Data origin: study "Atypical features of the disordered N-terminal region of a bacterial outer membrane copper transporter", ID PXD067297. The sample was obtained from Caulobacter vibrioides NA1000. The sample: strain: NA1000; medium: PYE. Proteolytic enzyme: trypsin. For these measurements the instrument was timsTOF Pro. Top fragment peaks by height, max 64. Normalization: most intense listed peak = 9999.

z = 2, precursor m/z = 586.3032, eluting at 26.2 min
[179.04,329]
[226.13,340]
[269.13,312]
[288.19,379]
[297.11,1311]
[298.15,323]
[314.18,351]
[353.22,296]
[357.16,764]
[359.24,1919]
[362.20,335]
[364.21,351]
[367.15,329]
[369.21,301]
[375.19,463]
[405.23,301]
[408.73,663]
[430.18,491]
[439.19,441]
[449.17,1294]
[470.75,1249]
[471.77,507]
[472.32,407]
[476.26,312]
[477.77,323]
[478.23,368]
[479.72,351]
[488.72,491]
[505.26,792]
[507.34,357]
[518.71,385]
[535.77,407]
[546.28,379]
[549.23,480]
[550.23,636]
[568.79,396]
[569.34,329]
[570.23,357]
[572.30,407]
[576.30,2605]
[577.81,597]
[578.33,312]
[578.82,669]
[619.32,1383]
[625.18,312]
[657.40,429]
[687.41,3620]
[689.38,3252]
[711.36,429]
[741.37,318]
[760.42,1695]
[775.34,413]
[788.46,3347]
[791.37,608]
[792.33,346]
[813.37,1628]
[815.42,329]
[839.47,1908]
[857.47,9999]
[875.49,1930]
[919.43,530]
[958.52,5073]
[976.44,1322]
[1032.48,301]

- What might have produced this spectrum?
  {"(pyro)-QGQSTTNLIAR": "95%"}

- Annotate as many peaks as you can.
  297.11 [b3]; 359.24 [y3]; 472.32 [y4]; 569.34 [y5-NH3]; 687.41 [y6]; 788.46 [y7]; 813.37 [b8]; 857.47 [y8-H2O]; 875.49 [y8]

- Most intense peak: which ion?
  Peak at m/z 857.47, assigned y8-H2O: the last 8 residues (STTNLIAR), charge 1+ after loss of water.